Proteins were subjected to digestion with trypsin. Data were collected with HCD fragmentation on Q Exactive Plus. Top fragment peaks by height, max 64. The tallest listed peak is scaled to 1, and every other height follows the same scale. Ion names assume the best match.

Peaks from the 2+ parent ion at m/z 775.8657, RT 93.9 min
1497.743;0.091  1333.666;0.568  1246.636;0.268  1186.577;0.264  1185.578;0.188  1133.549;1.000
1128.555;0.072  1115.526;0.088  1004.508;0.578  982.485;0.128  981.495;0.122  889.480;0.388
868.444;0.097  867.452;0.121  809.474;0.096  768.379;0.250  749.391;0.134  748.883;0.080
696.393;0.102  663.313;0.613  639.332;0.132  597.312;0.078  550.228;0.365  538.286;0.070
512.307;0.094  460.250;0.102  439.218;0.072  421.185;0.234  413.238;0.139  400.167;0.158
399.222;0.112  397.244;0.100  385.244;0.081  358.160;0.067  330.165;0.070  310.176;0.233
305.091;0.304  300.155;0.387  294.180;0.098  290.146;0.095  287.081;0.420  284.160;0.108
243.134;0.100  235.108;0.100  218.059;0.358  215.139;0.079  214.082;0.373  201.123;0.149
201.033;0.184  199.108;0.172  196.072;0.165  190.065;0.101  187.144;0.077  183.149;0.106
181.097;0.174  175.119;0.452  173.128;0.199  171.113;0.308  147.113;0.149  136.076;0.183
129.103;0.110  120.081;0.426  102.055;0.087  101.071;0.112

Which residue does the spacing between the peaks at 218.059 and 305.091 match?
The gap comes to 87.032. The residue that fits is serine (S), residue mass 87.032.

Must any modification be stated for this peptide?
Yes, it carries carbamidomethylation on C2.

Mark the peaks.
mz,ion
175.12,y(1)
290.15,y(2)
421.19,y(3)
550.23,y(4)
663.31,y(5)
889.48,y(7)
1004.51,y(8)
1133.55,y(9)
1246.64,y(10)
1333.67,y(11)
218.06,b(2)
305.09,b(3)
287.08,b(3)-H2O
400.17,b(4)-H2O
190.07,a(2)
173.13,int SI-CO
201.12,int SI
215.14,int IE-CO
243.13,int IE
330.17,int SIE
358.16,int IED
102.06,immonium E

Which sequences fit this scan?
GC[+57.0215]SIEDLLLEMDR, very high, 99%
Looks chimeric with: LGEIVTTIPTIGFNVETVEYK (3+, m/z 775.08): y(1) 147.11, b(2) 171.11, b(3) 300.16, y(2) 310.18, b(4) 413.24, y(3) 439.22, b(5) 512.31, y(4) 538.29, y(5) 639.33, y(6) 768.38, y(8) 981.50, y(9) 1128.56, y(10) 1185.58